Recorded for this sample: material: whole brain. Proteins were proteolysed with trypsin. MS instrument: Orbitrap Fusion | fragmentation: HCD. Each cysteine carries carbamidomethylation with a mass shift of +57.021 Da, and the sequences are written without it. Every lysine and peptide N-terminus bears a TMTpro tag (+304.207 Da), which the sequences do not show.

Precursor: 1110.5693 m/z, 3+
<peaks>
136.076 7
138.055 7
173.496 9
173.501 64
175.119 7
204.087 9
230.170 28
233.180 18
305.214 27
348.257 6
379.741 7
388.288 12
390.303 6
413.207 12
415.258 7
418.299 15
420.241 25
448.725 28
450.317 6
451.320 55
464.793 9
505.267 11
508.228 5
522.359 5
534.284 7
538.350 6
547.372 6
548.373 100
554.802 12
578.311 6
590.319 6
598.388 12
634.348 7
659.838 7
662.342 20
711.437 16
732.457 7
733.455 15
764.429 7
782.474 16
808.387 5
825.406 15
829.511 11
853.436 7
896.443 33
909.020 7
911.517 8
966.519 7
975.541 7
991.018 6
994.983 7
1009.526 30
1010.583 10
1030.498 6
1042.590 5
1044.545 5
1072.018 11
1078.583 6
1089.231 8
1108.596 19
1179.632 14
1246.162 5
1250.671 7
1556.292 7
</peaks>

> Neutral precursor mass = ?
Neutral mass = 3 × (m/z − 1.00728) = 3328.686 Da.

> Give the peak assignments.
mz,ion
451.320,y1
548.373,y2
711.437,y3
782.474,y4
911.517,y5
1010.583,y6
420.241,b1
534.284,b3
662.342,b4
825.406,b5
896.443,b6
1009.526,b7
1108.596,b8
1179.632,b9
1250.671,b10
994.983,b18²⁺
1030.498,b19²⁺
808.387,b5-NH3
634.348,a4
1089.231,p-CH4SO³⁺
136.076,imm Y
305.214,whole tag

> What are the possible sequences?
DGGQYALVAACAAGGQGHAM(ox)IVEAYPK
Chance of being right: 99%

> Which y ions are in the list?
y1, y2, y3, y4, y5 and y6.

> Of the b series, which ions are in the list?
b1, b3, b4, b5, b6, b7, b8, b9, b10, b18 and b19.

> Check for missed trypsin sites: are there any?
No.

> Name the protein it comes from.
Trifunctional enzyme subunit beta, mitochondrial (Hadhb, Q60587), residues 449 to 475.